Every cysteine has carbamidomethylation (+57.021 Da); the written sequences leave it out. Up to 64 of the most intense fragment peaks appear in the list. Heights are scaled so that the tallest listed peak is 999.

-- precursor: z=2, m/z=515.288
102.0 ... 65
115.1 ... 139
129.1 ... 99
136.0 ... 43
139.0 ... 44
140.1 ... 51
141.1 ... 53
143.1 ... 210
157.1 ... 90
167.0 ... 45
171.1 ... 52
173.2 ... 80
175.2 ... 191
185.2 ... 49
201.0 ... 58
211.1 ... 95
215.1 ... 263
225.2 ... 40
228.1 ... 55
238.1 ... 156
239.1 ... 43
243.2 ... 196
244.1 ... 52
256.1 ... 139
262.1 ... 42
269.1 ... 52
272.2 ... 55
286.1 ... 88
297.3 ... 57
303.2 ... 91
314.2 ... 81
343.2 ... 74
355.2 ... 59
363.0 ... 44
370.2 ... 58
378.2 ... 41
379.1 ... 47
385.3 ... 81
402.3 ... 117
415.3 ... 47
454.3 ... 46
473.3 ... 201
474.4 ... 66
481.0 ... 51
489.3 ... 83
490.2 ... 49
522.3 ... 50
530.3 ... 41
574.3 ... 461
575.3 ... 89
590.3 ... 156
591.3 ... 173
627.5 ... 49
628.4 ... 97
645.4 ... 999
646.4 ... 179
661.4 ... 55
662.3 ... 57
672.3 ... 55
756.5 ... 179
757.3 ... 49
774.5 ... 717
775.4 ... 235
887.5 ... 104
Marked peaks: y1+ = 175.2; y2+ = 303.2; y3+ = 402.3; y4+ = 473.3; y5+ = 574.3; y6+ = 645.4; y7+ = 774.5; y8+ = 887.5; b2+ = 143.1; b3+ = 256.1; b4+ = 385.3; b7+ = 628.4; y1-H2O+ = 157.1; y6-H2O++ = 314.2; y7-H2O+ = 756.5; b3-H2O+ = 238.1; a2+ = 115.1; y4+ isotope = 474.4; y5+ isotope = 575.3; y6+ isotope = 646.4; y7-H2O+ isotope = 757.3; y7+ isotope = 775.4
Proposed sequence: AALEATAVQR, probability 99%
Modified residues: none | Theoretical neutral mass: 1028.5615 Da | Matched intensity: 62% | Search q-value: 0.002 | Precursor neutral mass: 1028.561 Da | Residues whose order the peaks leave open: none

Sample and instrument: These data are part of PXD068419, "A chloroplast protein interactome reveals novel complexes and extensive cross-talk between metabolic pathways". Sample source (organism): Chlamydomonas reinhardtii. The sample: material: cells; genotype: expressing Venus-3xFLAG-tagged chloroplast protein; treatment: anti-FLAG affinity purification; medium: TP medium, air bubbling, 150 umol photons m-2 s-1 light; extract: FLAG pull-down eluate, in-gel tryptic digest. The protease here was trypsin. Spectrometer: Orbitrap Fusion Lumos. MS2 resolution: low (0.5 m/z tolerance).